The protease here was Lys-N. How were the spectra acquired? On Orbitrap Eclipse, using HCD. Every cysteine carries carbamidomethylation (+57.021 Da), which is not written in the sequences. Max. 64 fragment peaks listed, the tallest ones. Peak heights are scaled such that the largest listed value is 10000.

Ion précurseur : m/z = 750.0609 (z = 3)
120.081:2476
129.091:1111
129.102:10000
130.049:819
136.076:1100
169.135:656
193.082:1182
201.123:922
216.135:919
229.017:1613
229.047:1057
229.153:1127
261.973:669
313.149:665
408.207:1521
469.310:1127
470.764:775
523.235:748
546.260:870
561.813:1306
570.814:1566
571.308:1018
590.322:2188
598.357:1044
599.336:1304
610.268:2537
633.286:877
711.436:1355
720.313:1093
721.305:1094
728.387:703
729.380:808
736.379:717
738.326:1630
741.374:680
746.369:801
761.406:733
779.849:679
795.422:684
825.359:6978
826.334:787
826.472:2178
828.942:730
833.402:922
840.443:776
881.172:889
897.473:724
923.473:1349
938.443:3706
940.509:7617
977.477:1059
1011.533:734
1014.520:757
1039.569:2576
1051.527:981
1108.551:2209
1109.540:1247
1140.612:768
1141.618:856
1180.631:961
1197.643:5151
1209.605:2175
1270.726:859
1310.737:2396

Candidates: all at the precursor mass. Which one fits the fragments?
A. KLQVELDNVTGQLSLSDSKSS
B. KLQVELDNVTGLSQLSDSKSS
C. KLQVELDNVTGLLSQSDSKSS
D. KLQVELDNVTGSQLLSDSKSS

Answer: C
Matching the b and y ions to the spectrum gives 19 for A, 20 for B, 22 for C and 18 for D.

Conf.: confident
Fragment assignments: 193.08 = y2, 201.12 = int(VT), 216.14 = int(SK), 408.21 = y4, 469.31 = b4, 470.76 = b8++, 523.24 = y5, 546.26 = y11-NH3++, 561.81 = b10-H2O++, 570.81 = b10++, 590.32 = b11-H2O++, 598.36 = b5, 599.34 = b11++, 610.27 = y6, 711.44 = b6, 720.31 = y7-H2O, 721.31 = y7-NH3, 738.33 = y7, 825.36 = y8, 826.47 = b7, 923.47 = b8-NH3, 938.44 = y9, 940.51 = b8, 1039.57 = b9, 1051.53 = y10, 1108.55 = y11, 1140.61 = b10, 1141.62 = b10 isotope, 1180.63 = b11-NH3, 1197.64 = b11, 1209.61 = y12, 1310.74 = b12